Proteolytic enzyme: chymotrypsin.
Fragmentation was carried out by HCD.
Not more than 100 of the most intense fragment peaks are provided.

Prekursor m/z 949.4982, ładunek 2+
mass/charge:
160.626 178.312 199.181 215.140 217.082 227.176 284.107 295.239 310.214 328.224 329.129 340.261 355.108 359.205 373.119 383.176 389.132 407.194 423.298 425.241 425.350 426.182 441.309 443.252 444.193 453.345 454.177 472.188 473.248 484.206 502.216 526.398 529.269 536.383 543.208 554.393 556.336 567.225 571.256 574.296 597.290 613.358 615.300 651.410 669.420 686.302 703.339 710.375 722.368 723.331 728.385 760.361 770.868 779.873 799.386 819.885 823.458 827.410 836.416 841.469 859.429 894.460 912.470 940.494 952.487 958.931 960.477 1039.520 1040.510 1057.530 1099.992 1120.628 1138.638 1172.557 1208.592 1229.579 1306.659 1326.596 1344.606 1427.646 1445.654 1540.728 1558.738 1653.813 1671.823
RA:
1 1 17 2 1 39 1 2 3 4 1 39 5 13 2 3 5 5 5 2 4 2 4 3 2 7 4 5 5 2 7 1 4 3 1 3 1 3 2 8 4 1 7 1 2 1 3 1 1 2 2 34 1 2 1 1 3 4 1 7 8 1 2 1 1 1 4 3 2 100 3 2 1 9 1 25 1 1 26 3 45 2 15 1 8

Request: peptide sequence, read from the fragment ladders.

Given a precursor m/z of 949.4982 and a charge of 2+, the neutral mass equals 1896.982 Da.

y series, read from the C-terminus, beginning at water plus a proton (19.018):
y? 359.205: +340.187 = unidentified residues
y? 473.248: +114.043 = N
y? 574.296: +101.048 = T
y? 703.339: +129.043 = E
y? 760.361: +57.022 = G
y? 859.429: +99.068 = V
y? 960.477: +101.048 = T
y? 1057.530: +97.053 = P
y? 1172.557: +115.027 = D
y? 1229.579: +57.022 = G
y? 1344.606: +115.027 = D
y? 1445.654: +101.048 = T
y? 1558.738: +113.084 = L/I
y? 1671.823: +113.085 = L/I
From the last y ion to the whole peptide (MH+): 226.17 = tentatively L/I + L/I

From a start of one proton (1.007), the b ions read from the N-terminal end:
b2 227.176: +226.169 = tentatively L/I + L/I
b3 340.261: +113.085 = L/I
b4 453.345: +113.084 = L/I
b5 554.393: +101.048 = T
b6 669.420: +115.027 = D
b8 841.469: +172.049 = possibly D + G
b? 1138.638: +297.169 = unidentified residues

From these steps alone: [226.169 Da]LLTDGDPTVGETN[340.187 Da]. Each L may be isoleucine.

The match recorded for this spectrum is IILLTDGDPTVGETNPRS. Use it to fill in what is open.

II weighs 226.168, for the gap of 226.169.
PRS weighs 340.186, for the gap of 340.187.
Its calculated mass is 1896.979 Da, and the precursor gives 1896.982.

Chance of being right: 99%
Fragment annotation: a2 (199.181) | LT internal (215.140) | TD internal (217.082) | b2 (227.176) | LLT-H2O internal (310.214) | LLT internal (328.224) | b3 (340.261) | y3 (359.205) | TDGD internal (389.132) | a4 (425.350) | ILLT internal (441.309) | LLTD internal (443.252) | b4 (453.345) | y4 (473.248) | a5 (526.398) | y10++ (529.269) | b5-H2O (536.383) | b5 (554.393) | y5 (574.296) | b6-H2O (651.410) | b6 (669.420) | y6 (703.339) | y14++ (723.331) | y7 (760.361) | y15-H2O++ (770.868) | y15++ (779.873) | b8-H2O (823.458) | y16-H2O++ (827.410) | y16++ (836.416) | b8 (841.469) | y8 (859.429) | precursor-H2O++ (940.494) | y9 (960.477) | y10-H2O (1039.520) | y10-NH3 (1040.510) | y10 (1057.530) | b11-H2O (1120.628) | b11 (1138.638) | y11 (1172.557) | y12 (1229.579) | y13-H2O (1326.596) | y13 (1344.606) | y14-H2O (1427.646) | y14 (1445.654) | y15-H2O (1540.728) | y15 (1558.738) | y16-H2O (1653.813) | y16 (1671.823)